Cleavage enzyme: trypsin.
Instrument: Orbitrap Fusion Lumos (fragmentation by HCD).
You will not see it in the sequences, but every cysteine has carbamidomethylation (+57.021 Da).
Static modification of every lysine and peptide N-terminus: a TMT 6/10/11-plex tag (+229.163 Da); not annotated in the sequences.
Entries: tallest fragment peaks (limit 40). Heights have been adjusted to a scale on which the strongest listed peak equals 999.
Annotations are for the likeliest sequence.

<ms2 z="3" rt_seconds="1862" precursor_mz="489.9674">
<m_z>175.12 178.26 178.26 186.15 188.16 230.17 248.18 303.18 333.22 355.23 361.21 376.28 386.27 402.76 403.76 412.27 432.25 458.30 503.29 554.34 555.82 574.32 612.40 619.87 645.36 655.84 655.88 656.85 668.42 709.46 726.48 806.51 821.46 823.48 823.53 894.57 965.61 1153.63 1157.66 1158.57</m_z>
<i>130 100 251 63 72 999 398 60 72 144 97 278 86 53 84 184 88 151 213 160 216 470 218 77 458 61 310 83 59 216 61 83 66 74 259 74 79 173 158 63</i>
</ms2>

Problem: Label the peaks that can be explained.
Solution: whole tag at 230.17 | a1 at 333.22 | y4-NH3^2 at 355.23 | b1 at 361.21 | y1 at 376.28 | y5-NH3^2 at 403.76 | y5^2 at 412.27 | b2 at 432.25 | b3 at 503.29 | y9^2 at 554.34 | b4 at 574.32 | y3-NH3 at 612.40 | b5 at 645.36 | y4-NH3 at 709.46 | y4 at 726.48 | y5-NH3 at 806.51 | b7-H2O at 821.46 | y5 at 823.53 | y6 at 894.57 | y7 at 965.61

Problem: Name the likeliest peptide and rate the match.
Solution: MAAAAPPPRK
Chance of being right: 99%

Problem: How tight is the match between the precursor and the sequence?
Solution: The error is +0.4 ppm relative to the theoretical m/z of 489.9672.